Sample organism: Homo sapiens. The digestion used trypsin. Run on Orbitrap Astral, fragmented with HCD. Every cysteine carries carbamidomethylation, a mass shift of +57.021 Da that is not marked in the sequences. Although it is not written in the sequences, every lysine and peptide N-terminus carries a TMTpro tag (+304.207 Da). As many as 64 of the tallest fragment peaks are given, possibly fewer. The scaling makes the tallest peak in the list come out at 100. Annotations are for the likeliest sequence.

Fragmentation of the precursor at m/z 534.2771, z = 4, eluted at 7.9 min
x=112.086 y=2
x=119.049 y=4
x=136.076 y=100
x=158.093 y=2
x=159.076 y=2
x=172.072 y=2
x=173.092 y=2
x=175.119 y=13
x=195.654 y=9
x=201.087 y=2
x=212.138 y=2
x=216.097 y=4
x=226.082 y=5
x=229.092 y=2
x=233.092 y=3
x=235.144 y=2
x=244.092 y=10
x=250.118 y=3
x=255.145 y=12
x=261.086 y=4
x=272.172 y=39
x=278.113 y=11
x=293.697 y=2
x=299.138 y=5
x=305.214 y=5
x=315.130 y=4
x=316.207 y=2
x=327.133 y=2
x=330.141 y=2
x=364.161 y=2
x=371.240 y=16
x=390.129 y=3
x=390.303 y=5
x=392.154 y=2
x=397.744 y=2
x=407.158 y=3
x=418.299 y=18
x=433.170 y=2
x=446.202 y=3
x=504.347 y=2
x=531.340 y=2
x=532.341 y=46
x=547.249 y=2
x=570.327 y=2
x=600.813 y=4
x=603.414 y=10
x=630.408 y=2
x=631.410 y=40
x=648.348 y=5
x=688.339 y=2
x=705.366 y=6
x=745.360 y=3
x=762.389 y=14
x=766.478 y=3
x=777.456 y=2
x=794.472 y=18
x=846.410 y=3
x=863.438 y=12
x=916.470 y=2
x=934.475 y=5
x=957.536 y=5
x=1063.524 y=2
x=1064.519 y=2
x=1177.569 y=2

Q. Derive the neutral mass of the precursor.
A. Evaluating 4 × (m/z − 1.00728) gives 2133.079 Da.

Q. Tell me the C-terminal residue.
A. Residue: arginine (R).

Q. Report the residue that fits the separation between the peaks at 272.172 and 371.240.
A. The observed gap, 99.068, agrees with the residue mass of valine (V), 99.068.

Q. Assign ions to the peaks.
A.
112.086 immonium R-NH3
136.076 immonium Y
158.093 y1-NH3
159.076 int. TG
172.072 int. GN
173.092 int. AT
175.119 y1
201.087 int. EA
216.097 int. TGG
226.082 int. NE-H2O
229.092 int. GGN
244.092 int. NE
250.118 int. YN-CO
255.145 y2-NH3
272.172 y2
278.113 int. YN
299.138 int. YY-CO
305.214 intact tag
315.130 int. NEA
327.133 int. YY
330.141 int. TGGN
371.240 y3
390.303 a1
392.154 int. GGNY
407.158 int. YNE
418.299 b1
504.347 a2
532.341 b2
603.414 a3
631.410 b3
648.348 y5
688.339 y6-NH3
705.366 y6
745.360 y7-NH3
762.389 y7
766.478 a4
794.472 b4
846.410 y8-NH3
863.438 y8
916.470 y9-H2O
934.475 y9
957.536 b5
1063.524 y10
1064.519 y10 iso1
1177.569 y11

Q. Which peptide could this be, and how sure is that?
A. INVYYNEATGGNYVPR [high, 99%]

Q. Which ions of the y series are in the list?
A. y1, y2, y3, y5, y6, y7, y8, y9, y10 and y11.